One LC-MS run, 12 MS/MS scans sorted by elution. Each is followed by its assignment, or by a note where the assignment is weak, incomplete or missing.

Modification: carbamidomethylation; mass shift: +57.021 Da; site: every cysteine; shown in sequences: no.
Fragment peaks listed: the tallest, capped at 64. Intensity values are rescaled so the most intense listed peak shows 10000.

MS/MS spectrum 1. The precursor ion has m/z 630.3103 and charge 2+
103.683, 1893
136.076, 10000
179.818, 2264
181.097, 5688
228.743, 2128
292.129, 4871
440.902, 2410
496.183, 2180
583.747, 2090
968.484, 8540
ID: YQGGNNAGHTIK
P(correct): 0.60
Explained peaks:
| m/z | ion |
|---|---|
| 968.484 | y10 |
| 292.129 | b2 |
| 136.076 | imm Y |

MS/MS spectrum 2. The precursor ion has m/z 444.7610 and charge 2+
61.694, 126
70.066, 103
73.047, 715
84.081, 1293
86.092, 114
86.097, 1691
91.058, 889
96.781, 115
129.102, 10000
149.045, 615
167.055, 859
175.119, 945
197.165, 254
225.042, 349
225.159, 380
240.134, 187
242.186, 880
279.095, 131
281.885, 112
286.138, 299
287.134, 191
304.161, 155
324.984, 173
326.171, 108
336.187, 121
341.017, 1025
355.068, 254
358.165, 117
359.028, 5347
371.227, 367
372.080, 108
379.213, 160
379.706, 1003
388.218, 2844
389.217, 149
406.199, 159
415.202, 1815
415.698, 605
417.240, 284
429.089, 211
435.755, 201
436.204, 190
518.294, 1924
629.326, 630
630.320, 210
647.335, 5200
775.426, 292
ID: LKETLER
P(correct): 0.99
Modified residues: none | Intensity explained: 42% | From protein: Stage IV sporulation protein A (BATR1942_09270, A0ABM5LYL6)
Explained peaks:
| m/z | ion |
|---|---|
| 175.119 | y1 |
| 304.161 | y2 |
| 417.240 | y3 |
| 518.294 | y4 |
| 647.335 | y5 |
| 775.426 | y6 |
| 388.218 | y6^2 |
| 242.186 | b2 |
| 371.227 | b3 |
| 287.134 | y2-NH3 |
| 629.326 | y5-H2O |
| 379.213 | y6-H2O^2 |
| 379.706 | y6-NH3^2 |
| 225.159 | b2-NH3 |
| 435.755 | prec-H2O^2 |
| 84.081 | imm K-NH3 |
| 86.097 | imm L/I |

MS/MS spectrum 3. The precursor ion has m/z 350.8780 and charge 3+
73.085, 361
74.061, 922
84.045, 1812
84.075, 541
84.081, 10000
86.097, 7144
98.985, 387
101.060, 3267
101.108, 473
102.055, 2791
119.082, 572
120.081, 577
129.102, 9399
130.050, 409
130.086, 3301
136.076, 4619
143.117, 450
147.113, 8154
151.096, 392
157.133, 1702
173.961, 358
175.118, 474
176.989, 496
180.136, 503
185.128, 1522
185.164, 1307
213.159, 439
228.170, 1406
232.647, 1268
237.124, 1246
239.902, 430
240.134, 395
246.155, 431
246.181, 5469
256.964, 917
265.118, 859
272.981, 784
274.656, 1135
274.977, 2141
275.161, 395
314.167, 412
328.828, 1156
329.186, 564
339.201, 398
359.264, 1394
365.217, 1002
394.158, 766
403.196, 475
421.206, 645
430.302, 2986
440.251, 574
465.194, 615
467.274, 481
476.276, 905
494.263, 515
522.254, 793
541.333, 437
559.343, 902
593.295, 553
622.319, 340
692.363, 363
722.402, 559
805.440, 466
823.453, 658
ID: VKTYEAIVK
P(correct): 0.99
Modified residues: none | Intensity explained: 77% | From protein: DNA-directed RNA polymerase subunit beta (rpoB, A0ABM5M3Q1)
Explained peaks:
| m/z | ion |
|---|---|
| 147.113 | y1 |
| 74.061 | y1^2 |
| 246.181 | y2 |
| 359.264 | y3 |
| 180.136 | y3^2 |
| 430.302 | y4 |
| 559.343 | y5 |
| 722.402 | y6 |
| 823.453 | y7 |
| 476.276 | y8^2 |
| 228.170 | b2 |
| 692.363 | b6 |
| 805.440 | b7 |
| 129.102 | y1-H2O |
| 130.086 | y1-NH3 |
| 541.333 | y5-H2O |
| 467.274 | y8-H2O^2 |
| 157.133 | AI-CO internal |
| 185.128 | AI internal |
| 185.164 | IV-CO internal |
| 213.159 | IV internal |
| 237.124 | TY-CO internal |
| 265.118 | TY internal |
| 394.158 | TYE internal |
| 465.194 | TYEA internal |
| 522.254 | KTYE internal |
| 84.045 | imm E-H2O |
| 84.081 | imm K-NH3 |
| 86.097 | imm L/I |
| 101.108 | imm K |
| 102.055 | imm E |
| 136.076 | imm Y |

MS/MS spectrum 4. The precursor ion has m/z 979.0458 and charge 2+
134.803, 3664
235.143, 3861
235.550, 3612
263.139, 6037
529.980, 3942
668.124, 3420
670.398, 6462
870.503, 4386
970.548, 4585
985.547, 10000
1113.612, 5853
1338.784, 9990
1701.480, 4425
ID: VYLENPKKDQNQVILR
P(correct): 0.90
Modified residues: none | Intensity explained: 55% | From protein: Lipoprotein (BATR1942_21055, A0ABM5M4P2)
Explained peaks:
| m/z | ion |
|---|---|
| 870.503 | y7 |
| 985.547 | y8 |
| 1338.784 | y11 |
| 263.139 | b2 |
| 235.143 | a2 |
| 970.548 | prec-NH3^2 |

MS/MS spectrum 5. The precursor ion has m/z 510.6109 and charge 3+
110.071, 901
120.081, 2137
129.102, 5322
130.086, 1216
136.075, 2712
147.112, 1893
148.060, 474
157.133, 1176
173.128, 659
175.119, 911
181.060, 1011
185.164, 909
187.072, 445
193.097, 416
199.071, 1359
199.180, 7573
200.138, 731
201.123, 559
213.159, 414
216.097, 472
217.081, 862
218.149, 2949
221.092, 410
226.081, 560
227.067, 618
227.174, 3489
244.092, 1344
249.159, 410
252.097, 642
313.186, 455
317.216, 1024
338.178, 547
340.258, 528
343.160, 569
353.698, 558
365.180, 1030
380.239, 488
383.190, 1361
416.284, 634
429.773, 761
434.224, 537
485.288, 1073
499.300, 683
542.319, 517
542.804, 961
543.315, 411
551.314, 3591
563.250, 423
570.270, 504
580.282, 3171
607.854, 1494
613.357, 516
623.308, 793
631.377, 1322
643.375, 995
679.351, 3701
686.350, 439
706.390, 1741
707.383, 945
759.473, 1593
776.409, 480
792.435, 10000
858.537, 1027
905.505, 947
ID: EDAINEVKNTVVAK
P(correct): 0.99
Modified residues: none | Intensity explained: 34% | From protein: Polyribonucleotide nucleotidyltransferase (pnp, A0ABM5LWP3)
Explained peaks:
| m/z | ion |
|---|---|
| 147.112 | y1 |
| 218.149 | y2 |
| 317.216 | y3 |
| 416.284 | y4 |
| 631.377 | y6 |
| 759.473 | y7 |
| 380.239 | y7^2 |
| 858.537 | y8 |
| 429.773 | y8^2 |
| 551.314 | y10^2 |
| 607.854 | y11^2 |
| 643.375 | y12^2 |
| 129.102 | y1-H2O |
| 130.086 | y1-NH3 |
| 200.138 | y2-H2O |
| 201.123 | y2-NH3 |
| 485.288 | y9-H2O^2 |
| 542.804 | y10-NH3^2 |
| 227.067 | b2-H2O |
| 217.081 | a2 |
| 343.160 | NEV internal |

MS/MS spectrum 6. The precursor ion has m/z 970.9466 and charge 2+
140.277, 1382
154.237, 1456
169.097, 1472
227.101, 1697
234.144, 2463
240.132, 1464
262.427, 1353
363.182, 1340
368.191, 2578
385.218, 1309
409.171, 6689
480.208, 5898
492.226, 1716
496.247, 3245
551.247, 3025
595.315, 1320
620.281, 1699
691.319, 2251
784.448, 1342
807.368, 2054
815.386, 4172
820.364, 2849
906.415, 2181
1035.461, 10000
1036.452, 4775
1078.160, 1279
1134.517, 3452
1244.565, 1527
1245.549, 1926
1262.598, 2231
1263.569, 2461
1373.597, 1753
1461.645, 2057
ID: (-17.03)-QAEPAAQQVSQEAQEESK
P(correct): 0.99
Modified residues: cyclisation to pyroglutamate on the N-terminus | Intensity explained: 80% | From protein: Dihydrolipoyllysine-residue succinyltransferase component of 2-oxoglutarate dehydrogenase complex (BATR1942_08350, A0ABM5LXY8)
Explained peaks:
| m/z | ion |
|---|---|
| 234.144 | y2 |
| 363.182 | y3 |
| 492.226 | y4 |
| 620.281 | y5 |
| 691.319 | y6 |
| 820.364 | y7 |
| 1035.461 | y9 |
| 1134.517 | y10 |
| 1262.598 | y11 |
| 815.386 | y15^2 |
| 409.171 | b4 |
| 480.208 | b5 |
| 551.247 | b6 |
| 807.368 | b8 |
| 906.415 | b9 |
| 1244.565 | y11-H2O |
| 1245.549 | y11-NH3 |
| 1373.597 | y12-NH3 |
| 169.097 | PA internal |
| 227.101 | EP internal |
| 240.132 | PAA internal |
| 368.191 | PAAQ internal |
| 496.247 | PAAQQ internal |
| 595.315 | PAAQQV internal |

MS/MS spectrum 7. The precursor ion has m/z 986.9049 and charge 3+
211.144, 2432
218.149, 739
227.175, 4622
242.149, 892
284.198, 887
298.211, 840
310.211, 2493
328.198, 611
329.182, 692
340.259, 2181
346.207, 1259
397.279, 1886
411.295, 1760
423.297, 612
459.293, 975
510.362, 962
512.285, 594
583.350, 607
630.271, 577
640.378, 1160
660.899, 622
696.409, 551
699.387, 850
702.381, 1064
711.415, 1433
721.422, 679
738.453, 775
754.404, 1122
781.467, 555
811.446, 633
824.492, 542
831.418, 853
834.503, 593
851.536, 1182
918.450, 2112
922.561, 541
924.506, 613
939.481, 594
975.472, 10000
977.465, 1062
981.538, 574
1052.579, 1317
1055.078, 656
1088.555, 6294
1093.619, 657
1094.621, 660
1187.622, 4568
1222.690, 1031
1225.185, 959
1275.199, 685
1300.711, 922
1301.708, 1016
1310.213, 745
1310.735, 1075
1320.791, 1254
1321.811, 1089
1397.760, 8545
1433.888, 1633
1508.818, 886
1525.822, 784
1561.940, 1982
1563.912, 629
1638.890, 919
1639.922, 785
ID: ILIAVNNLAGNKVLQPIVIGSENEIQAK
P(correct): 0.99
Modified residues: none | Intensity explained: 84% | From protein: Phosphate acetyltransferase (eutD, A0ABM5M2B2)
Explained peaks:
| m/z | ion |
|---|---|
| 218.149 | y2 |
| 346.207 | y3 |
| 459.293 | y4 |
| 702.381 | y6 |
| 831.418 | y7 |
| 918.450 | y8 |
| 975.472 | y9 |
| 1088.555 | y10 |
| 1187.622 | y11 |
| 1300.711 | y12 |
| 1397.760 | y13 |
| 699.387 | y13^2 |
| 1525.822 | y14 |
| 1638.890 | y15 |
| 1225.185 | y23^2 |
| 1310.213 | y25^2 |
| 227.175 | b2 |
| 340.259 | b3 |
| 411.295 | b4 |
| 510.362 | b5 |
| 738.453 | b7 |
| 851.536 | b8 |
| 922.561 | b9 |
| 1093.619 | b11 |
| 1320.791 | b13 |
| 660.899 | b13^2 |
| 1433.888 | b14 |
| 1561.940 | b15 |
| 781.467 | b15^2 |
| 328.198 | y3-H2O |
| 329.182 | y3-NH3 |
| 1508.818 | y14-NH3 |
| 754.404 | y14-H2O^2 |
| 811.446 | y15-NH3^2 |
| 981.538 | y18-H2O^2 |
| 1301.708 | y25-NH3^2 |
| 721.422 | b7-NH3 |
| 834.503 | b8-NH3 |
| 211.144 | PI internal |
| 242.149 | LQ internal |
| 284.198 | IAV internal |
| 298.211 | LIA internal |
| 310.211 | PIV internal |
| 397.279 | LIAV internal |
| 423.297 | PIVI internal |
| 1094.621 | b11 M+1 |

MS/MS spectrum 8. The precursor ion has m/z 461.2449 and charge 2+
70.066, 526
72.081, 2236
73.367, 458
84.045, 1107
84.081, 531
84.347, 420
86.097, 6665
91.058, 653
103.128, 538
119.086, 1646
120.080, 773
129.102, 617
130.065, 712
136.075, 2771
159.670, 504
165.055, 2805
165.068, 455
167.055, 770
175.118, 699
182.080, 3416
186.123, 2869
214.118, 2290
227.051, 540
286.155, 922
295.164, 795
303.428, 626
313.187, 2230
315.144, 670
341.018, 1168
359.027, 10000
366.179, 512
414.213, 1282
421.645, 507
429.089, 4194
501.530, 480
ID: NVVWQLY
P(correct): 0.98
Modified residues: none | Intensity explained: 47% | From protein: superoxide dismutase (BATR1942_08335, A0ABM5LXD3)
Explained peaks:
| m/z | ion |
|---|---|
| 182.080 | y1 |
| 295.164 | y2 |
| 214.118 | b2 |
| 313.187 | b3 |
| 186.123 | a2 |
| 286.155 | VW internal |
| 315.144 | WQ internal |
| 414.213 | VWQ internal |
| 72.081 | imm V |
| 84.045 | imm Q-NH3 |
| 86.097 | imm L/I |
| 136.075 | imm Y |

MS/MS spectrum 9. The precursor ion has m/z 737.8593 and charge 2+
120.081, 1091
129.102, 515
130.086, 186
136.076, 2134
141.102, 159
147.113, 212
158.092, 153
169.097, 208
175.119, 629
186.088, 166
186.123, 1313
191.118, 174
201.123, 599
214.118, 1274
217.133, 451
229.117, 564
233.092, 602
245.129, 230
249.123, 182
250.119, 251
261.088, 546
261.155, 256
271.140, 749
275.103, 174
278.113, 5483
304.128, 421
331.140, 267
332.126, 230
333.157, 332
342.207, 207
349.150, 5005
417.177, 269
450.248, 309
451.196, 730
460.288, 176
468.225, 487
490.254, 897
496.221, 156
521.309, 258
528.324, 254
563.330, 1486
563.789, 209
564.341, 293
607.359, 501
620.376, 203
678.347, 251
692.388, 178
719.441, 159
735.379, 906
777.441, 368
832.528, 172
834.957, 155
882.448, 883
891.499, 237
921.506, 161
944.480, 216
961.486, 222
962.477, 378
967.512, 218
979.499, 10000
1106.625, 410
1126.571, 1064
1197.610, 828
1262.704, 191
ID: YNAFPFGDIFQR
P(correct): 0.99
Modified residues: none | Intensity explained: 75% | From protein: Probable NAD alcohol dehydrogenase (BATR1942_01965, A0ABN3Z5W8)
Explained peaks:
| m/z | ion |
|---|---|
| 175.119 | y1 |
| 450.248 | y3 |
| 563.330 | y4 |
| 735.379 | y6 |
| 882.448 | y7 |
| 979.499 | y8 |
| 490.254 | y8^2 |
| 1126.571 | y9 |
| 563.789 | y9^2 |
| 1197.610 | y10 |
| 278.113 | b2 |
| 349.150 | b3 |
| 496.221 | b4 |
| 158.092 | y1-NH3 |
| 961.486 | y8-H2O |
| 962.477 | y8-NH3 |
| 261.088 | b2-NH3 |
| 331.140 | b3-H2O |
| 332.126 | b3-NH3 |
| 250.119 | a2 |
| 468.225 | a4 |
| 186.088 | NA internal |
| 201.123 | DI-CO internal |
| 217.133 | FP-CO internal |
| 229.117 | DI internal |
| 245.129 | FP internal |
| 333.157 | NAF internal |
| 417.177 | PFGD internal |
| 120.081 | imm F |
| 136.076 | imm Y |

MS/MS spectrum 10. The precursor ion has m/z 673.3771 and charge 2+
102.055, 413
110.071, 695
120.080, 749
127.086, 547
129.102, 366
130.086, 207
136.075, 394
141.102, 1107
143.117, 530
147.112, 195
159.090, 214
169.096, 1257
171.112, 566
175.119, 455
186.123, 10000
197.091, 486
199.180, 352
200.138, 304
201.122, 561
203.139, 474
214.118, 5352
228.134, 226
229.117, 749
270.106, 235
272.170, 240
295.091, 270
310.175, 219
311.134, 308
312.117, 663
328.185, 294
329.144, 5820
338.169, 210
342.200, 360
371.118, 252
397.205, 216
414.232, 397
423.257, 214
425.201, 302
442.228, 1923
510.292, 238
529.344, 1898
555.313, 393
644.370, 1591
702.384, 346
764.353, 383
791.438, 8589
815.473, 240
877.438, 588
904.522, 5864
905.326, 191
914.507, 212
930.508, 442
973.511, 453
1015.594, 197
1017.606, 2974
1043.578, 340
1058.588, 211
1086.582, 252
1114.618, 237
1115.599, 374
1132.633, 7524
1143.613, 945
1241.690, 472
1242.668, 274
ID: NVDLIFDRLGLA
P(correct): 0.99
Modified residues: none | Intensity explained: 83% | From protein: Adenylosuccinate lyase (BATR1942_00745, A0ABM5LTJ1)
Explained peaks:
| m/z | ion |
|---|---|
| 203.139 | y2 |
| 529.344 | y5 |
| 644.370 | y6 |
| 791.438 | y7 |
| 904.522 | y8 |
| 1017.606 | y9 |
| 1132.633 | y10 |
| 214.118 | b2 |
| 329.144 | b3 |
| 442.228 | b4 |
| 555.313 | b5 |
| 702.384 | b6 |
| 973.511 | b8 |
| 1086.582 | b9 |
| 1143.613 | b10 |
| 1114.618 | y10-H2O |
| 1115.599 | y10-NH3 |
| 197.091 | b2-NH3 |
| 311.134 | b3-H2O |
| 312.117 | b3-NH3 |
| 425.201 | b4-NH3 |
| 186.123 | a2 |
| 414.232 | a4 |
| 143.117 | LG-CO internal |
| 171.112 | LG internal |
| 201.122 | DL-CO internal |
| 229.117 | DL internal |
| 328.185 | VDL internal |
| 342.200 | DLI internal |
| 120.080 | imm F |

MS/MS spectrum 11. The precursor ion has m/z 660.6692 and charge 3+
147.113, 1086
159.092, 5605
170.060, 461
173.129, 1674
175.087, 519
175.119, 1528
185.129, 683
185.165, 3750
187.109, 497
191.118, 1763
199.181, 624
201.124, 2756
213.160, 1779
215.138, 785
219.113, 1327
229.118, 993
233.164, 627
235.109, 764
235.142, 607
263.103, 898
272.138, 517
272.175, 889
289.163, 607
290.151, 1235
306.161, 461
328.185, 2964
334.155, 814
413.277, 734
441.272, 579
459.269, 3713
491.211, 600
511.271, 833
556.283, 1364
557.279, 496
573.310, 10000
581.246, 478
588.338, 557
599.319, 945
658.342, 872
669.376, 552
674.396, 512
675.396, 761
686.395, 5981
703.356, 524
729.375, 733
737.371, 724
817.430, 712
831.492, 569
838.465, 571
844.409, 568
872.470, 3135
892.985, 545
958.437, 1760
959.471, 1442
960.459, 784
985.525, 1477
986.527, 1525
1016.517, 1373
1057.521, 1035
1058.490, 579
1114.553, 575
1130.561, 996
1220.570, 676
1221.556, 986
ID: IVDIFDFNGSWINGLNR
P(correct): 0.99
Modified residues: none | Intensity explained: 61% | From protein: GTP-binding protein YqeH (BATR1942_11155, A0ABM5LZ54)
Explained peaks:
| m/z | ion |
|---|---|
| 175.119 | y1 |
| 289.163 | y2 |
| 459.269 | y4 |
| 573.310 | y5 |
| 686.395 | y6 |
| 872.470 | y7 |
| 1016.517 | y9 |
| 1130.561 | y10 |
| 213.160 | b2 |
| 328.185 | b3 |
| 441.272 | b4 |
| 588.338 | b5 |
| 703.356 | b6 |
| 272.138 | y2-NH3 |
| 556.283 | y5-NH3 |
| 669.376 | y6-NH3 |
| 557.279 | y10-NH3^2 |
| 185.165 | a2 |
| 413.277 | a4 |
| 201.124 | DI-CO internal |
| 229.118 | DI internal |
| 235.109 | FD-CO internal |
| 263.103 | FD internal |
| 491.211 | DIFD internal |
| 159.092 | imm W |

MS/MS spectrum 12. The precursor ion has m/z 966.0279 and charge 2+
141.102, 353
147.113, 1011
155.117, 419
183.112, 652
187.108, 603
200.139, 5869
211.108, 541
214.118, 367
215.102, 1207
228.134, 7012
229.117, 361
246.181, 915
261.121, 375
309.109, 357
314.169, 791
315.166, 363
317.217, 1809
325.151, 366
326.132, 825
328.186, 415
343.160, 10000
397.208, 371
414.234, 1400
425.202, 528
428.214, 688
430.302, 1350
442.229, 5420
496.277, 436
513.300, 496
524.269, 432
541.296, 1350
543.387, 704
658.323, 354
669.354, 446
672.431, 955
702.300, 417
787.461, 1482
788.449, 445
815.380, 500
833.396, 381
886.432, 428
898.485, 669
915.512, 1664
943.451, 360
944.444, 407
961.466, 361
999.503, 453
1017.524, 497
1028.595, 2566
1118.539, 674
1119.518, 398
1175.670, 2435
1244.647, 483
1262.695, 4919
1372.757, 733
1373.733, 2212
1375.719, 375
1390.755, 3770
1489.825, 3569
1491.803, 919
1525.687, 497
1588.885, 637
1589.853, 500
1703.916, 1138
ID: NIDVVQSFLQDELLAVK
P(correct): 0.99
Modified residues: none | Intensity explained: 85% | From protein: cysteine-S-conjugate beta-lyase (BATR1942_13565, A0ABN3ZDB3)
Explained peaks:
| m/z | ion |
|---|---|
| 147.113 | y1 |
| 246.181 | y2 |
| 317.217 | y3 |
| 430.302 | y4 |
| 543.387 | y5 |
| 672.431 | y6 |
| 787.461 | y7 |
| 915.512 | y8 |
| 1028.595 | y9 |
| 1175.670 | y10 |
| 1262.695 | y11 |
| 1390.755 | y12 |
| 1489.825 | y13 |
| 1588.885 | y14 |
| 1703.916 | y15 |
| 228.134 | b2 |
| 343.160 | b3 |
| 442.229 | b4 |
| 541.296 | b5 |
| 669.354 | b6 |
| 898.485 | y8-NH3 |
| 1373.733 | y12-NH3 |
| 211.108 | b2-NH3 |
| 325.151 | b3-H2O |
| 326.132 | b3-NH3 |
| 425.202 | b4-NH3 |
| 524.269 | b5-NH3 |
| 886.432 | b8-NH3 |
| 999.503 | b9-NH3 |
| 200.139 | a2 |
| 315.166 | a3 |
| 414.234 | a4 |
| 513.300 | a5 |
| 187.108 | DV-CO internal |
| 215.102 | DV internal |
| 229.117 | ID internal |
| 314.169 | DVV internal |
| 328.186 | IDV internal |

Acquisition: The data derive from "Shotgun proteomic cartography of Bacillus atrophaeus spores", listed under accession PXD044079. The sample material stems from Bacillus atrophaeus ATCC 9372. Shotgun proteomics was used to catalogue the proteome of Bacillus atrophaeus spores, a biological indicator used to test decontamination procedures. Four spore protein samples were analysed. Recorded for this sample: strain: ATCC 9372; material: spores; extract: SDS-PAGE single band, trypsin digest. Cleaved with trypsin. The instrument in this experiment was Q Exactive HF.